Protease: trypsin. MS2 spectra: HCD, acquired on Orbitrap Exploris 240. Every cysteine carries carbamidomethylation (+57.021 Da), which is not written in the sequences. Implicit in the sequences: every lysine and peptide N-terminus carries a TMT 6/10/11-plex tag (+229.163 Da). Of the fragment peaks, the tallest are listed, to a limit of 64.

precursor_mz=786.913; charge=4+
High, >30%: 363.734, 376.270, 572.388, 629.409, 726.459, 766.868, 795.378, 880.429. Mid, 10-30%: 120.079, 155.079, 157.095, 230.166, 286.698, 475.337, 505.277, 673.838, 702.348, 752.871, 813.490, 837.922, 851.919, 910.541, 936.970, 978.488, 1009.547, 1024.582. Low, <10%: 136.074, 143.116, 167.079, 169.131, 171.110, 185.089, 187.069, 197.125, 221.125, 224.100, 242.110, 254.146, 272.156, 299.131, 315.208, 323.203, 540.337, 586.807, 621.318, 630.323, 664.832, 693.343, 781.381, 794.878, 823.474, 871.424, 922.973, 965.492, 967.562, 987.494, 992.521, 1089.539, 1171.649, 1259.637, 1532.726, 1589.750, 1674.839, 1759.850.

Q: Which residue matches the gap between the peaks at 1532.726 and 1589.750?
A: That is a gap of 57.024, so it matches glycine (G) (residue mass 57.021).

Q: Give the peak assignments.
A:
120.079  Imm-F
136.074  Imm-Y
143.116  internal-GL-CO
155.079  internal-PG
157.095  internal-PS-CO
167.079  internal-PS-H2O
169.131  internal-PV-CO
171.110  internal-GL
185.089  internal-PS
187.069  internal-GE
197.125  internal-PV
224.100  internal-PGS-H2O
230.166  intact tag
242.110  internal-PGS
254.146  internal-GPV
272.156  internal-GLT
286.698  y3++
299.131  internal-GGPS
315.208  y4++
363.734  y5++
376.270  y1
475.337  y2
505.277  b8++
540.337  b3
572.388  y3
586.807  b9++
621.318  b10-H2O++
629.409  y4
630.323  b10++
664.832  b11-H2O++
673.838  b11++
693.343  b12-H2O++
702.348  b12++
726.459  y5
766.868  b13++
795.378  b14++
813.490  y6
851.919  b15++
871.424  b16-H2O++
880.429  b16++
910.541  y7
936.970  b17++
967.562  y8
978.488  b18-H2O++
987.494  b18++
992.521  b8-NH3
1009.547  b8
1024.582  y9
1089.539  b20++
1171.649  y10
1259.637  b10
1532.726  b13
1589.750  b14
1759.850  b16

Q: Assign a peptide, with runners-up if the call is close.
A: GPRPGSLDYSSGEGLGLTFGGPSPGPVK (secure)

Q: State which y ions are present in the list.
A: y1, y2, y3, y4, y5, y6, y7, y8, y9 and y10.

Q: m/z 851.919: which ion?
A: The identity of the m/z 851.919 peak is b15++: the first 15 residues (GPRPGSLDYSSGEGL), charge 2+.

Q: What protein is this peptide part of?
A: SH3 and multiple ankyrin repeat domains protein 3 (Shank3, Q4ACU6), residues 990 to 1017.

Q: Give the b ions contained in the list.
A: b3, b8, b9, b10, b11, b12, b13, b14, b15, b16, b17, b18 and b20.